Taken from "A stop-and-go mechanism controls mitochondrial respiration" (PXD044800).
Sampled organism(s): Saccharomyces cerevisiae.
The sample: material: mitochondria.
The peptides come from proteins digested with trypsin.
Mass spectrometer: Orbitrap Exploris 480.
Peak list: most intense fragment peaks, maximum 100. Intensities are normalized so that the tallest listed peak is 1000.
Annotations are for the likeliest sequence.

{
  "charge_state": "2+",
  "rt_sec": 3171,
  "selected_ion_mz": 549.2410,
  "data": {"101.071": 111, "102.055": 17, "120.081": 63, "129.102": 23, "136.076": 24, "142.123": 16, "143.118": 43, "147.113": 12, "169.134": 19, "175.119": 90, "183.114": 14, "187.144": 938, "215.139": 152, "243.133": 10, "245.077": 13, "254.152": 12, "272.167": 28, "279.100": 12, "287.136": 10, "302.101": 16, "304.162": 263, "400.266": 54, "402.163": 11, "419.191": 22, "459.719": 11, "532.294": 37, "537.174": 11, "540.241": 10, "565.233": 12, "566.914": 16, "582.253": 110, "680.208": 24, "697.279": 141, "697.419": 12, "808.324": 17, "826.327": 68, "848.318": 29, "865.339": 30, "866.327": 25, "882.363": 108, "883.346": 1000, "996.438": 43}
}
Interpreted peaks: 175.119 y1 | 304.162 y2 | 419.191 y3 | 582.253 y4 | 697.279 y5 | 826.327 y6 | 883.346 y7 | 996.438 y8 | 215.139 b2 | 287.136 y2-NH3 | 402.163 y3-NH3 | 565.233 y4-NH3 | 808.324 y6-H2O | 865.339 y7-H2O | 866.327 y7-NH3 | 254.152 b3-H2O | 187.144 a2 | 540.241 precursor-H2O²⁺ | 245.077 int. Q(deam)D | 279.100 int. DY | 302.101 int. GQ(deam)D | 102.055 E immonium | 136.076 Y immonium
Possible sequences:
#1 TLGQ(deam)DYDER - 0.99
Precursor error: +0.1 ppm
Share of listed intensity explained: 83%
Backbone bonds with an ion: 8 of 8
Protein match: Prohibitin-2 (PHB2, P50085)
Organism: Saccharomyces cerevisiae
Neutral mass: 1096.467 Da
Order taken from the database: none